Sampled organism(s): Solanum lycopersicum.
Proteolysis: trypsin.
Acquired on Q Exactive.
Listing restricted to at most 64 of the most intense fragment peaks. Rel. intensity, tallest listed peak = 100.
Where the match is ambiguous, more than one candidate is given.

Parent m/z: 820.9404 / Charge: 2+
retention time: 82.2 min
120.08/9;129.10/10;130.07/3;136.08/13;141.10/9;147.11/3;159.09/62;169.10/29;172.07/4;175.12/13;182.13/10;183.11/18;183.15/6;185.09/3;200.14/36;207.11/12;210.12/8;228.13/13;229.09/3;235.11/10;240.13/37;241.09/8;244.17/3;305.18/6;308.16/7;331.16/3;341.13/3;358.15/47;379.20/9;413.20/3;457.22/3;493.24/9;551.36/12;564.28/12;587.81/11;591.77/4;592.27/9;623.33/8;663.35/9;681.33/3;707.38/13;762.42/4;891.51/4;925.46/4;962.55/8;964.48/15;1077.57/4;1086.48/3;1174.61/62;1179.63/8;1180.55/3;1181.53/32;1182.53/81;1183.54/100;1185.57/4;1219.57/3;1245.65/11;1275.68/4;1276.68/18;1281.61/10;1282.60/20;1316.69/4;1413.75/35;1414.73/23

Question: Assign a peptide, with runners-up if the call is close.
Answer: QVPAAPLSDVVAGMTGK
Chance of being right: 99%
Close rivals: -

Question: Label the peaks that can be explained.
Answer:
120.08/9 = unknown;129.10/10 = y1-18;130.07/3 = unknown;136.08/13 = unknown;141.10/9 = unknown;147.11/3 = y1;159.09/62 = unknown;169.10/29 = unknown;172.07/4 = unknown;175.12/13 = unknown;182.13/10 = unknown;183.11/18 = unknown;183.15/6 = unknown;185.09/3 = unknown;200.14/36 = a2;207.11/12 = unknown;210.12/8 = b2-18;228.13/13 = b2;229.09/3 = unknown;235.11/10 = unknown;240.13/37 = internal PAA;241.09/8 = unknown;244.17/3 = unknown;305.18/6 = y3;308.16/7 = b3-17;331.16/3 = unknown;341.13/3 = unknown;358.15/47 = unknown;379.20/9 = b4-17;413.20/3 = internal PLSD;457.22/3 = unknown;493.24/9 = y5;551.36/12 = unknown;564.28/12 = y6;587.81/11 = y12(2+);591.77/4 = unknown;592.27/9 = unknown;623.33/8 = y13(2+);663.35/9 = y7;681.33/3 = unknown;707.38/13 = y15(2+);762.42/4 = y8;891.51/4 = unknown;925.46/4 = unknown;962.55/8 = unknown;964.48/15 = y10;1077.57/4 = y11;1086.48/3 = unknown;1174.61/62 = y12;1179.63/8 = unknown;1180.55/3 = unknown;1181.53/32 = unknown;1182.53/81 = unknown;1183.54/100 = unknown;1185.57/4 = unknown;1219.57/3 = unknown;1245.65/11 = y13;1275.68/4 = unknown;1276.68/18 = unknown;1281.61/10 = unknown;1282.60/20 = unknown;1316.69/4 = y14;1413.75/35 = y15;1414.73/23 = unknown